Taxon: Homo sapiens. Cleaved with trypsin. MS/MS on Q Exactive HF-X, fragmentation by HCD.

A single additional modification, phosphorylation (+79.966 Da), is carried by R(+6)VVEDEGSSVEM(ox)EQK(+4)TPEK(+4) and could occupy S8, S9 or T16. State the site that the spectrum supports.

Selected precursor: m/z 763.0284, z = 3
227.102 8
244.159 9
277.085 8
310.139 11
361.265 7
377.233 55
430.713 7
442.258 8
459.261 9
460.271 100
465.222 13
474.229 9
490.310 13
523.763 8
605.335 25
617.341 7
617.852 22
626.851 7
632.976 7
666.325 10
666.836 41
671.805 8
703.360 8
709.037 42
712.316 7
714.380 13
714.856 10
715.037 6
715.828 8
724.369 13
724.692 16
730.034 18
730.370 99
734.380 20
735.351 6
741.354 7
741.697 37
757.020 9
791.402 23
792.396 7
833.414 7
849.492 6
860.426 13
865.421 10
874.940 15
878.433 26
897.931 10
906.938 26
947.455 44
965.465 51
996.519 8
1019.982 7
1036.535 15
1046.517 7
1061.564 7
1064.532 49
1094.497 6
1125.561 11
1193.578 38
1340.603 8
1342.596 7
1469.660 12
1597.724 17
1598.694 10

There is a fit between b9 at 965.465, b10 at 1064.532 and b11 at 1193.578 and T16, and none between b9 at 965.465, b10 at 1064.532 and b11 at 1193.578 and S9. Fits T16, not S8: b9 at 965.465, b10 at 1064.532 and b11 at 1193.578. The peptide is R(+6)VVEDEGSSVEM(ox)EQK(+4)T(ph)PEK(+4); the site is T16.

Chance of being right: 0.99
Identified fragments: 227.102 [int(PE)] | 277.085 [int(EM(ox))] | 361.265 [b3] | 377.233 [y3] | 430.713 [b8-18(2+)] | 460.271 [y4-98] | 490.310 [b4] | 523.763 [b10-18(2+)] | 605.335 [b5] | 730.370 [p-98(3+)] | 734.380 [b6] | 741.697 [p-64(3+)] | 757.020 [p-18(3+)] | 791.402 [b7] | 849.492 [y7-98] | 860.426 [b8-18] | 865.421 [b15(2+)] | 878.433 [b8] | 906.938 [b16-98(2+)] | 965.465 [b9] | 996.519 [y8-98] | 1019.982 [b18-98(2+)] | 1036.535 [a10] | 1046.517 [b10-18] | 1064.532 [b10] | 1094.497 [y8] | 1125.561 [y9-98] | 1193.578 [b11] | 1340.603 [b12] | 1469.660 [b13] | 1597.724 [b14]